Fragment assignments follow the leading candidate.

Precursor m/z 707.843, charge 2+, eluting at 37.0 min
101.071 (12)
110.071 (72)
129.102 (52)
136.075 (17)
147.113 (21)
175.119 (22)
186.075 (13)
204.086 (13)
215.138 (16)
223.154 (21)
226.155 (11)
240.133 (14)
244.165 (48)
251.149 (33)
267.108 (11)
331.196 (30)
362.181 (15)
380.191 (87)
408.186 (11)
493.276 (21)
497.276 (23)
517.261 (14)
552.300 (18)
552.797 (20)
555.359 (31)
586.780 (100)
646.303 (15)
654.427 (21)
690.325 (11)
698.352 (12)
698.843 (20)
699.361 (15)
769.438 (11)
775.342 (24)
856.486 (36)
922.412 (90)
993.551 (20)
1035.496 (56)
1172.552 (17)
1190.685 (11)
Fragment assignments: imm. H at 110.07, y1-H2O at 129.10, y1 at 147.11, a2 at 215.14, internal HL-CO at 223.15, y2-H2O at 226.16, y2 at 244.17, internal HL at 251.15, internal EH at 267.11, y3 at 331.20, b3-H2O at 362.18, b3 at 380.19, b4 at 493.28, y5 at 517.26, y10^2 at 586.78, y6 at 646.30, prec-H2O^2 at 698.84, y7 at 775.34, y8 at 922.41, y9 at 1035.50, y10 at 1172.55
Interpretation: LEHLFEEGESPK
Probability: 0.99
Mods: none | Chemical formula: C63H95N15O22 | Calculated monoisotopic mass: 1413.6776 Da | Bonds covered: 9 of 11 | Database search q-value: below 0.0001 | Precursor neutral mass: 1413.671 Da | Stretches of unproven order: L1-E2, G8-E9

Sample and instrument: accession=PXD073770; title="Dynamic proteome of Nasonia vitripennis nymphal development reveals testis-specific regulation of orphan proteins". Sample species: Nasonia vitripennis. Proteins were digested with trypsin. Instrument used: Q Exactive HF.